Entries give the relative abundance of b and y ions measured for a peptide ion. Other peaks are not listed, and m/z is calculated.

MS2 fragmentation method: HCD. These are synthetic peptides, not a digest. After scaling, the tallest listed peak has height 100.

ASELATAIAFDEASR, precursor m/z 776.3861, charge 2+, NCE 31
159.076 10 b2
175.119 8 y1
262.151 4 y2
288.119 37 b3
333.188 8 y3
401.203 27 b4
454.727 2 y8 2+
462.231 23 y4
472.240 15 b5
573.288 8 b6
577.258 16 y5
644.325 11 b7
697.352 2 y13 2+
724.326 49 y6
757.409 4 b8
795.363 100 y7
908.447 93 y8
979.484 58 y9
1080.532 91 y10
1151.569 59 y11
1264.653 12 y12
1393.696 2 y13

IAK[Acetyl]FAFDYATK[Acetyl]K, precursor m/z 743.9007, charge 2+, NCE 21
147.113 7 y1
185.128 7 b2
317.218 6 y2
355.234 80 b3
418.266 13 y3
489.303 9 y4
502.302 22 b4
573.340 18 b5
651.840 87 y10 2+
652.366 26 y5
687.359 20 y11 2+
720.408 11 b6
767.393 21 y6
835.435 6 b7
914.462 44 y7
985.499 71 y8
998.498 5 b8
1069.535 9 b9
1132.567 100 y9
1170.583 4 b10
1302.673 11 y10
1340.688 4 b11
1373.710 2 y11

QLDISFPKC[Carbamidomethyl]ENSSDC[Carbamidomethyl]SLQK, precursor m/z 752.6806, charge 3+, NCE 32
147.113 65 y1
242.150 30 b2
275.171 22 y2
357.177 30 b3
635.318 26 y5
750.345 26 y6
776.840 100 y13 2+
837.377 30 y7
850.374 26 y14 2+
893.890 26 y15 2+
924.409 39 y8
1007.946 17 y17 2+
1038.452 26 y9
1167.495 26 y10
1327.525 30 y11
1552.673 22 y13

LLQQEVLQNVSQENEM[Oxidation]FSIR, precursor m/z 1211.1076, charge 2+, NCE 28
175.119 21 y1
227.175 5 b2
288.203 5 y2
355.234 13 b3
375.235 33 y3
483.293 6 b4
522.303 20 y4
612.335 39 b5
669.339 15 y5
711.404 62 b6
798.381 12 y6
824.488 34 b7
912.424 25 y7
952.546 23 b8
1033.994 11 y17 2+
1041.467 28 y8
1066.589 19 b9
1098.024 14 y18 2+
1165.658 40 b10
1169.526 24 y9
1256.558 100 y10
1355.626 19 y11
1469.669 44 y12
1597.728 27 y13
1710.812 14 y14

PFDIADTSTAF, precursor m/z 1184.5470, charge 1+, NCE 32
237.123 2 y2
245.128 9 b2
360.155 100 b3
425.203 1 y4
473.239 27 b4
544.277 18 b5
659.304 30 b6
760.351 8 b7
847.383 2 b8
948.431 2 b9
1019.468 1 b10

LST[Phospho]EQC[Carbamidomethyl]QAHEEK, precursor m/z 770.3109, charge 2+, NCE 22
147.113 20 y1
276.155 59 y2
382.137 47 b3
405.198 54 y3
511.180 46 b4
542.257 75 y4
579.746 58 y9 2+
613.294 48 y5
639.239 40 b5
670.253 100 y10 2+
697.258 15 b11 2+
713.769 55 y11 2+
901.383 77 y7
927.328 17 b7
998.365 18 b8
1029.442 81 y8
1135.424 54 b9
1158.484 63 y9
1264.466 37 b10
1393.509 22 b11